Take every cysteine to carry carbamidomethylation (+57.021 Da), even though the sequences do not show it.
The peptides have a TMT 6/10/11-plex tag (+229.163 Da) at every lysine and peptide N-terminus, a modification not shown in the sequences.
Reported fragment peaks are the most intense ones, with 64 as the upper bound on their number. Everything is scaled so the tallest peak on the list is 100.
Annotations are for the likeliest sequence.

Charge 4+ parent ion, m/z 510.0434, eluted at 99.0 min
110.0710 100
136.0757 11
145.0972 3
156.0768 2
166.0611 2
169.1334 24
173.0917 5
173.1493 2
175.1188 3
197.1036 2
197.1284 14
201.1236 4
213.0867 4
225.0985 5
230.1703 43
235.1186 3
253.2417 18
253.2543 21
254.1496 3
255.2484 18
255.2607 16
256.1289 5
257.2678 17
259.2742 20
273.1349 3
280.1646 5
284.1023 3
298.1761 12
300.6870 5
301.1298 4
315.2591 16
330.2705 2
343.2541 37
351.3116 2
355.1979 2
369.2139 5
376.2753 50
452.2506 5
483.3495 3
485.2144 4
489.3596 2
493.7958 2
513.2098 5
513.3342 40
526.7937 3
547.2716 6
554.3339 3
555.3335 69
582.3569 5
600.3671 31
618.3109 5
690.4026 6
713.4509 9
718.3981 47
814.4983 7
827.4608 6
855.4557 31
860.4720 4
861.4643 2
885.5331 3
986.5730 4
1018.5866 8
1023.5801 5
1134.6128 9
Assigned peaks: {"376.2753": "y1", "513.3342": "y2", "600.3671": "y3", "300.6870": "y3++", "713.4509": "y4", "814.4983": "y5", "885.5331": "y6", "493.7958": "y7++", "343.2541": "b1", "555.3335": "b3", "718.3981": "b4", "855.4557": "b5", "582.3569": "y3-H2O", "1134.6128": "b8-H2O", "315.2591": "a1", "690.4026": "a4", "827.4608": "a5", "145.0972": "TA-CO internal", "169.1334": "PV-CO internal", "173.0917": "TA internal", "197.1036": "SH-CO internal", "197.1284": "PV internal", "201.1236": "VT internal", "213.0867": "PN[+0.9840] internal", "225.0985": "SH internal", "235.1186": "HP internal", "273.1349": "YH-CO internal", "280.1646": "PVT-H2O internal", "298.1761": "PVT internal", "301.1298": "YH internal", "369.2139": "PVTA internal", "513.2098": "PN[+0.9840]YH internal", "110.0710": "immonium H", "136.0757": "immonium Y", "230.1703": "cleaved tag"}
Sequences that fit:
1) LPN[+0.9840]YHPVTATLSHK 98%
Monoisotopic mass: 2036.1461 Da
Precursor mass error: -0.8 ppm
Share of listed intensity explained: 77%
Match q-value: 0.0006

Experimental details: Taxon: Mytilus galloprovincialis. The protein sample was treated with trypsin for digestion. MS instrument: LTQ Orbitrap Elite.